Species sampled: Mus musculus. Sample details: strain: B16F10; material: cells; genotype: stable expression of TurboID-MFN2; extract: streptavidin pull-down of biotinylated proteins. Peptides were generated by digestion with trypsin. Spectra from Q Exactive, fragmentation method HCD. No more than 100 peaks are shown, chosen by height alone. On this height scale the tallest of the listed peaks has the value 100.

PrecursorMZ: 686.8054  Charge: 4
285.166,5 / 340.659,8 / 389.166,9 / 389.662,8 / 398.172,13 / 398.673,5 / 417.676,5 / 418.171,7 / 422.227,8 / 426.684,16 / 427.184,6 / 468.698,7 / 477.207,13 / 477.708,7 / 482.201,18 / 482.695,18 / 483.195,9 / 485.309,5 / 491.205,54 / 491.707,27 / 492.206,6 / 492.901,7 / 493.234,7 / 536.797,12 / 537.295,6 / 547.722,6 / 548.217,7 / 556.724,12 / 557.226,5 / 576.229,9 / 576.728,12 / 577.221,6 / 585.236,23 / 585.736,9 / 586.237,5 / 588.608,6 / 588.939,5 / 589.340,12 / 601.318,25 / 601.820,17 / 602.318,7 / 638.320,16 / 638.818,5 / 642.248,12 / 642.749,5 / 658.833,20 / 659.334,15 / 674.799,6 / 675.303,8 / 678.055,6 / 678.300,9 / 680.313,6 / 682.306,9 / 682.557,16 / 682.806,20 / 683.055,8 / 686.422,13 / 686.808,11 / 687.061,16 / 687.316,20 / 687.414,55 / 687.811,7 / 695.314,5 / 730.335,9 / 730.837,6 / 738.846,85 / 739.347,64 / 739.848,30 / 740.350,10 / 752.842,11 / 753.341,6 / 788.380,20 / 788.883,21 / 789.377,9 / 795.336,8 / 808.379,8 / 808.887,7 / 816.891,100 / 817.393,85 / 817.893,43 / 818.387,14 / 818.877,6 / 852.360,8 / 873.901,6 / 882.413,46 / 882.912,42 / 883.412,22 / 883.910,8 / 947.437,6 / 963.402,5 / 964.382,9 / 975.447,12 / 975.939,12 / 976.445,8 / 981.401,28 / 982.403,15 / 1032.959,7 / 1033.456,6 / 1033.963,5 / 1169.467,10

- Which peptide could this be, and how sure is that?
  * QRHEEDGEMGVC[Carbamidomethyl]DEGGRDVTSRPK (confidence 0.98)

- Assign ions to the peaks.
  b2 at 285.166; b5^2 at 340.659; b6-H2O^2 at 389.166; b6-NH3^2 at 389.662; b6^2 at 398.172; b6^2 M+1 at 398.673; b7-H2O^2 at 417.676; b7-NH3^2 at 418.171; b3 at 422.227; b7^2 at 426.684; b7^2 M+1 at 427.184; b8-H2O^2 at 482.201; b8-NH3^2 at 482.695; b8-NH3^2 M+1 at 483.195; b8^2 at 491.205; b8^2 M+1 at 491.707; b8^2 M+2 at 492.206; y13^3 at 492.901; y13^3 M+1 at 493.234; y10^2 at 536.797; y10^2 M+1 at 537.295; b9-H2O^2 at 547.722; b9-NH3^2 at 548.217; b9^2 at 556.724; b9^2 M+1 at 557.226; b10-H2O^2 at 576.229; b10-NH3^2 at 576.728; b15^3 at 577.221; b10^2 at 585.236; b10^2 M+1 at 585.736; b10^2 M+2 at 586.237; y16^3 at 588.608; y16^3 M+1 at 588.939; y11^2 at 601.318; y11^2 M+1 at 601.820; y11^2 M+2 at 602.318; y12^2 at 658.833; y12^2 M+1 at 659.334; b5 at 680.313; precursor-H2O^4 at 682.306; precursor-NH3^4 at 682.557; precursor-NH3^4 M+1 at 682.806; precursor-NH3^4 M+2 at 683.055; precursor^4 at 686.808; precursor^4 M+1 at 687.061; precursor^4 M+2 at 687.316; y13-NH3^2 at 730.335; y13-NH3^2 M+1 at 730.837; y13^2 at 738.846; y13^2 M+1 at 739.347; y13^2 M+2 at 739.848; y13^2 M+3 at 740.350; y14^2 at 788.380; y14^2 M+1 at 788.883; b6 at 795.336; y15-NH3^2 at 808.379; y15-NH3^2 M+1 at 808.887; y15^2 at 816.891; y15^2 M+1 at 817.393; y15^2 M+2 at 817.893; b7 at 852.360; y16-NH3^2 at 873.901; y16^2 at 882.413; y16^2 M+1 at 882.912; y16^2 M+2 at 883.412; y16^2 M+3 at 883.910; b8-NH3 at 964.382; y18^2 at 975.447; b8 at 981.401; b8 M+1 at 982.403; y19^2 at 1032.959; y19^2 M+1 at 1033.456; y19^2 M+2 at 1033.963; b10 at 1169.467

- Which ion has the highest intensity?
  m/z 816.891 is y15^2: the last 15 residues (GVCDEGGRDVTSRPK), charge 2+.